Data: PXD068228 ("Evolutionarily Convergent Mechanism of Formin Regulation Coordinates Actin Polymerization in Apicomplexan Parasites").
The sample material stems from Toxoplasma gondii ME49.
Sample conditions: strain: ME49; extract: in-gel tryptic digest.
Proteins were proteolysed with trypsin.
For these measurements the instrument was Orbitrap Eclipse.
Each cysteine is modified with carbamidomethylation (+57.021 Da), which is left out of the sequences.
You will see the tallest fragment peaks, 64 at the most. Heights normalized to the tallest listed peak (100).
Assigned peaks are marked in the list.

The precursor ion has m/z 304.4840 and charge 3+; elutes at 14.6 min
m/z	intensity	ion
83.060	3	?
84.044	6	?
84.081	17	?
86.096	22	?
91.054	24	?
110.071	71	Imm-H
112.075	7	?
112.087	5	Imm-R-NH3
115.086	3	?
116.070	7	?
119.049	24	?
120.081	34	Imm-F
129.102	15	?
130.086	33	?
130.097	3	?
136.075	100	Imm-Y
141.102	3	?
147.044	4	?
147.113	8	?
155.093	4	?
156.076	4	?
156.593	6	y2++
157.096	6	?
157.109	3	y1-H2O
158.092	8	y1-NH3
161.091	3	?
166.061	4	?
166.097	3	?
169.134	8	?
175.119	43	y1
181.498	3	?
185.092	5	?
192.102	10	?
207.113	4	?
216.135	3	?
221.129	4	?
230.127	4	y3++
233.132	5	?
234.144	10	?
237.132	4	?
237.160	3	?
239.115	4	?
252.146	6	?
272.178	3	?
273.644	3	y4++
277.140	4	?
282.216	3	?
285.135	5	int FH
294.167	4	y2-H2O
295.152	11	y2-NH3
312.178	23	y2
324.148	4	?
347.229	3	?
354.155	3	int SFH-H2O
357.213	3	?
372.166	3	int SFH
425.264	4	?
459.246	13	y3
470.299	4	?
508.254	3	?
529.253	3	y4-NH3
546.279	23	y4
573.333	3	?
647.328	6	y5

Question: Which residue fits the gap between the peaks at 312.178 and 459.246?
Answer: The gap comes to 147.068. The residue that fits is phenylalanine (F), residue mass 147.068.

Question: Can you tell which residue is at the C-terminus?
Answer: Residue: arginine (R).

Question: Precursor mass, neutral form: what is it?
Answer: M = (m/z − 1.00728) × 3 = 910.430 Da.

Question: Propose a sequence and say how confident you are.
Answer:
1. YTTSFHR [99%]

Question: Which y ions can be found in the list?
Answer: y1, y2, y3, y4 and y5.

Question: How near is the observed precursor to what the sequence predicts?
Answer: Using the theoretical m/z of 304.4838, one obtains an error of +0.5 ppm.

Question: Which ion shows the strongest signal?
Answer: m/z 136.075 is assigned as Imm-Y, that is, the immonium ion of tyrosine.

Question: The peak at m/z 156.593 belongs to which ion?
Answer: Peak at m/z 156.593, assigned y2++: the last 2 residues (HR), charge 2+.